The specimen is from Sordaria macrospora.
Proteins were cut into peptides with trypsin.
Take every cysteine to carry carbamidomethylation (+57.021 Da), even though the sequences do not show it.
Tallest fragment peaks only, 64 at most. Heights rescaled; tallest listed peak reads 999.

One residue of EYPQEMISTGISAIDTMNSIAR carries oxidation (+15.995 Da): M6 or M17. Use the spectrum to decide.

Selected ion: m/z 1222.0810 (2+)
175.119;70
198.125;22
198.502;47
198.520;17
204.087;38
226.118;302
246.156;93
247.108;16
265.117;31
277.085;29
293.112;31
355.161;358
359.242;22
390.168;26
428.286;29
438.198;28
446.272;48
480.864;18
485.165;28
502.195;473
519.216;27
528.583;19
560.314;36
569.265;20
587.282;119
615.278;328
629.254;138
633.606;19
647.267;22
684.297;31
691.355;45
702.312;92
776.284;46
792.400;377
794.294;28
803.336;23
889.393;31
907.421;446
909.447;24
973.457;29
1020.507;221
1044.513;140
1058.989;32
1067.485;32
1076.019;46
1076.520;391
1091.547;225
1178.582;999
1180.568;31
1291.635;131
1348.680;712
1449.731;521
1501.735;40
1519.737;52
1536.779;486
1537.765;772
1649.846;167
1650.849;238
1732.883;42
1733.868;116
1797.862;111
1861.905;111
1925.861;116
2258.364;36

For y_11 at 1178.582, y_13 at 1348.680 and y_14 at 1449.731, M6 gives a match and placement on M17 gives none. Result: site M6, EYPQEM(ox)ISTGISAIDTMNSIAR.

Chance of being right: 99%
Matched peaks: 175.12 (y_1); 246.16 (y_2); 359.24 (y_3); 446.27 (y_4); 560.31 (y_5); 691.36 (y_6); 792.40 (y_7); 907.42 (y_8); 1020.51 (y_9); 1091.55 (y_10); 1178.58 (y_11); 1348.68 (y_13); 1449.73 (y_14); 1536.78 (y_15); 1649.85 (y_16); 1076.02 (y_20++); 293.11 (b_2); 390.17 (b_3); 647.27 (b_5); 794.29 (b_6); 1519.74 (y_15-NH3); 1732.88 (y_17-CH4SO); 629.25 (b_5-H2O); 776.28 (b_6-H2O); 265.12 (a_2); 226.12 (internal-PQ); 277.09 (internal-EM(ox)); 355.16 (internal-PQE); 502.20 (internal-PQEM(ox)); 615.28 (internal-PQEM(ox)I); 702.31 (internal-PQEM(ox)IS); 1650.85 (y_16 isotope)